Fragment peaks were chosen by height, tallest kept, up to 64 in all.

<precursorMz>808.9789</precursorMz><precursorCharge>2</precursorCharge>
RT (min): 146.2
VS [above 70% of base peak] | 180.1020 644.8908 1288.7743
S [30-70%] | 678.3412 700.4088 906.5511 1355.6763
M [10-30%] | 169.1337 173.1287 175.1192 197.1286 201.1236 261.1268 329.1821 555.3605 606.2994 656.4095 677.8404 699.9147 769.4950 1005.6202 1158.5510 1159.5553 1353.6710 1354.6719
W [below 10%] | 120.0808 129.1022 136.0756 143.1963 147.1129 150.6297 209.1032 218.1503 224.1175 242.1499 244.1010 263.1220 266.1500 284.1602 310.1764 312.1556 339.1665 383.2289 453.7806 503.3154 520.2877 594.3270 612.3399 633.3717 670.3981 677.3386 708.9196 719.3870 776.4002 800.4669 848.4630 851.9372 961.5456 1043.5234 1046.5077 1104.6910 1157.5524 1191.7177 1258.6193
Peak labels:
| m/z | ion |
|---|---|
| 175.1192 | y1 |
| 555.3605 | y5 |
| 656.4095 | y6 |
| 769.4950 | y7 |
| 906.5511 | y8 |
| 453.7806 | y8^2 |
| 1005.6202 | y9 |
| 503.3154 | y9^2 |
| 1104.6910 | y10 |
| 1191.7177 | y11 |
| 1288.7743 | y12 |
| 644.8908 | y12^2 |
| 708.9196 | y13^2 |
| 201.1236 | b2 |
| 329.1821 | b3 |
| 612.3399 | b6 |
| 848.4630 | b8 |
| 961.5456 | b9 |
| 699.9147 | y13-H2O^2 |
| 700.4088 | y13-NH3^2 |
| 312.1556 | b3-NH3 |
| 594.3270 | b6-H2O |
| 173.1287 | a2 |
| 800.4669 | prec-NH3^2 |
| 242.1499 | internal LQ |
| 266.1500 | internal PSV-H2O |
| 284.1602 | internal PSV |
| 383.2289 | internal PSVV |
| 520.2877 | internal PSVVH |
| 633.3717 | internal PSVVHI |
Interpretation: SLQPSVVHITGPLIR
Certainty: secure, 99%
Mods: none
Elemental formula: C73H125N21O20
Calculated mass: 1615.9410 Da
Explained intensity: 54%
Bond coverage: 10 of 14
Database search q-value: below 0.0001
Precursor neutral mass: 1615.943 Da

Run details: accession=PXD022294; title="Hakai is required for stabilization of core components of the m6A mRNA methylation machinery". The sample originates from Drosophila melanogaster. Experimental condition: strain: S2R+; material: cells; genotype: control knockdown (lacZ dsRNA). The peptides come from proteins digested with trypsin. Acquired on Q Exactive Plus with HCD.